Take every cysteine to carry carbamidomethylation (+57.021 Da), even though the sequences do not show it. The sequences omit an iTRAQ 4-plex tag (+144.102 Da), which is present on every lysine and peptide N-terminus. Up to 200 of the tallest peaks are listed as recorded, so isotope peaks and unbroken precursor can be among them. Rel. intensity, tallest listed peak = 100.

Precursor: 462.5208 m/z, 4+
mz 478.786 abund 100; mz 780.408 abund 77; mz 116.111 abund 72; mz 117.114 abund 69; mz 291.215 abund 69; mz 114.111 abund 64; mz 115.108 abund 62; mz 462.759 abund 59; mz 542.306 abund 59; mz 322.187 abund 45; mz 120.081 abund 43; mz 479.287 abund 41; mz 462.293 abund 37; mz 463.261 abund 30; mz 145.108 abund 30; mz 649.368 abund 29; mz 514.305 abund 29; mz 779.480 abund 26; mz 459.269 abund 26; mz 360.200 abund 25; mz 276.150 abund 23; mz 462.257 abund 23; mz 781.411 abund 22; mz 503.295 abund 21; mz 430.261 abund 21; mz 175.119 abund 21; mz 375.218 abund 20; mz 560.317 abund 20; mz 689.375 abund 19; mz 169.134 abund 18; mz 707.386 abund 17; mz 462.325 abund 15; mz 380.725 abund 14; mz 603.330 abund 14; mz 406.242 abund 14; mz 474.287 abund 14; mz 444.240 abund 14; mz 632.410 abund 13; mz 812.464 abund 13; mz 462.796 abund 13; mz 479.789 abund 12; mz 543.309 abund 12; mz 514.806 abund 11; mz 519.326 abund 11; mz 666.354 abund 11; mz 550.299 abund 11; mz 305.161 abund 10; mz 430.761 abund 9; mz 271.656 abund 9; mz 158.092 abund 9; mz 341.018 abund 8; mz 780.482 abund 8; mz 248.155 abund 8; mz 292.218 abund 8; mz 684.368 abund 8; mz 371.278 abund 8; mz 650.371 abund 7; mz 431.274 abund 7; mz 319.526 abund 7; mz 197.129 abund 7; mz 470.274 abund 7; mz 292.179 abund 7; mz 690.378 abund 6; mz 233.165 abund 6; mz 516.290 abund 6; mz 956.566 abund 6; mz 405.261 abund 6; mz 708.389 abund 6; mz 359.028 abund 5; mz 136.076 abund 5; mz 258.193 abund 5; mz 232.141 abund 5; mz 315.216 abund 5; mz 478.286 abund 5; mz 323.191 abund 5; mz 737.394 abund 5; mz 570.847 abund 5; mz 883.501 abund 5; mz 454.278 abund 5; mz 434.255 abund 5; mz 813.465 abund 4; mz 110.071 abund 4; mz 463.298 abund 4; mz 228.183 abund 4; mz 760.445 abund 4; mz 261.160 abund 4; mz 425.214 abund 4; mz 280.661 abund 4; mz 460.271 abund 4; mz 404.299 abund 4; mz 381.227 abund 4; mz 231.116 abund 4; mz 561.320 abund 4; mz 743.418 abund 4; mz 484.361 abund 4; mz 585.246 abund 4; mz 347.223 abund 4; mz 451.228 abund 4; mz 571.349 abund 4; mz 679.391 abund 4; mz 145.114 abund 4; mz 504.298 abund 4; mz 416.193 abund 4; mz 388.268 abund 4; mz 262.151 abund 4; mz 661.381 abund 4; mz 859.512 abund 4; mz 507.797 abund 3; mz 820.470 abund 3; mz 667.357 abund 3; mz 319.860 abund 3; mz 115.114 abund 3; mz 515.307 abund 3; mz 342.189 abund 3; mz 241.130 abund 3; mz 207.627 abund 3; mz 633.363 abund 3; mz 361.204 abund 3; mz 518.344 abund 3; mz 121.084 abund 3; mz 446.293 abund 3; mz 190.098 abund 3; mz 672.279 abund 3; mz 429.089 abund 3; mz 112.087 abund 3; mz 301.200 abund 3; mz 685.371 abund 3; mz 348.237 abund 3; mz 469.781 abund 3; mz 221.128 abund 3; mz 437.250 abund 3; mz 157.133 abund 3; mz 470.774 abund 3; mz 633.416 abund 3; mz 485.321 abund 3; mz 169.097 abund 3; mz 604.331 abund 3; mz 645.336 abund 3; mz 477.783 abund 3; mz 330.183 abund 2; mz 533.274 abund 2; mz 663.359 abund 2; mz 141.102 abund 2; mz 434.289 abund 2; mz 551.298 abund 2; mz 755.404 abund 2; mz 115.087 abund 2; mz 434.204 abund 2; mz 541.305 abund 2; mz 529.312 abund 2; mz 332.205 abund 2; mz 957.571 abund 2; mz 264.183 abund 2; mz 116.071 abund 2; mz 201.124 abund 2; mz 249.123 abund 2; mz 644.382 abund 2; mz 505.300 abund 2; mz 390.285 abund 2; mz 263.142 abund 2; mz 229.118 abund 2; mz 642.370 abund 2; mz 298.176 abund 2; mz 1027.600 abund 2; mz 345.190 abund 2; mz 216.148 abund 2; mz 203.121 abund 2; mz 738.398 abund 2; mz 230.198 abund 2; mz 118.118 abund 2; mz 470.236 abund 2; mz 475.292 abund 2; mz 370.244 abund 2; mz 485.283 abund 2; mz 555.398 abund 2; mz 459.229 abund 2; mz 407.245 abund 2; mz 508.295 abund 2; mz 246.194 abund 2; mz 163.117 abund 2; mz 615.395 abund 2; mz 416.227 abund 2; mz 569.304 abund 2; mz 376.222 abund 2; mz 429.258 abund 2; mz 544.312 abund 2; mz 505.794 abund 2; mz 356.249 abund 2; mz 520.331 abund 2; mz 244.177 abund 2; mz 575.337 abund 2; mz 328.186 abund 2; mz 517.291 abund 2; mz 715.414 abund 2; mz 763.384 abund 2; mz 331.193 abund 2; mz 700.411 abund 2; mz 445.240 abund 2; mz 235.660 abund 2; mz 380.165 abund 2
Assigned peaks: 478.786 is y7++ | 116.111 is reporter ion | 117.114 is reporter ion | 291.215 is y1 | 114.111 is reporter ion | 115.108 is reporter ion | 542.306 is b4-H2O | 120.081 is immonium F | 479.287 is y7++ iso1 | 145.108 is whole tag | 514.305 is y8++ | 459.269 is b3 | 360.200 is b2 | 503.295 is y3 | 430.261 is y6++ | 560.317 is b4 | 689.375 is b5-H2O | 169.134 is int. PV-CO | 707.386 is b5 | 380.725 is y5++ | 406.242 is y2 | 479.789 is y7++ iso2 | 543.309 is b4-H2O iso1 | 514.806 is y8++ iso1 | 666.354 is int. PVTRPD | 430.761 is y6++ iso1 | 292.218 is y1 iso1 | 431.274 is a3 | 319.526 is y7+++ | 197.129 is int. PV | 470.274 is y7-NH3++ | 690.378 is b5-H2O iso1 | 233.165 is int. FL-CO | 956.566 is y7 | 708.389 is b5 iso1 | 232.141 is b1 | 570.847 is y9++ | 454.278 is int. PVTR | 760.445 is y5 | 261.160 is int. FL | 460.271 is b3 iso1 | 381.227 is y5++ iso1 | 561.320 is b4 iso1 | 743.418 is y5-NH3 | 571.349 is y9++ iso1 | 679.391 is a5 | 504.298 is y3 iso1 | 859.512 is y6 | 820.470 is b6 | 667.357 is int. PVTRPD iso1 | 319.860 is y7+++ iso1 | 115.114 is reporter ion | 515.307 is y8++ iso2 | 342.189 is b2-H2O | 361.204 is b2 iso1 | 121.084 is immonium F iso1 | 112.087 is immonium R-NH3 | 469.781 is y7-H2O++ | 221.128 is int. TF-CO | 470.774 is y7-NH3++ iso1 | 169.097 is int. AP | 141.102 is int. AP-CO | 332.205 is a2 | 957.571 is y7 iso1 | 201.124 is int. VT | 249.123 is int. TF | 644.382 is y10++ | 505.300 is y3 iso2 | 642.370 is y4-NH3 | 298.176 is int. PVT | 1027.600 is y8 | 118.118 is reporter ion iso1 | 470.236 is int. TRPD | 485.283 is y3-H2O | 407.245 is y2 iso1 | 544.312 is b4-H2O iso2 | 505.794 is y8-NH3++
Best match: SQVTFLAPVTRPDK (confidence 0.99)
Chemical formula: C78[13C]6H139N21[15N]2O23 | Calculated mass: 1846.0556 Da | Error: -0.8 ppm | Intensity explained: 55% | Protein's organism: Mus musculus | Precursor neutral mass: 1846.054 Da | Residues whose order the peaks leave open: T10-R11

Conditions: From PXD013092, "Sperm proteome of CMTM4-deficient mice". Organism: Mus musculus. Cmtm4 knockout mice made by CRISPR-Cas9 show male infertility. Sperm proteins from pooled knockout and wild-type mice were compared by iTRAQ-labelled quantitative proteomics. The sample: material: sperm; itraq mix: Cmtm4 knockout and wild type. For digestion, trypsin was used. MS/MS acquired on Q Exactive.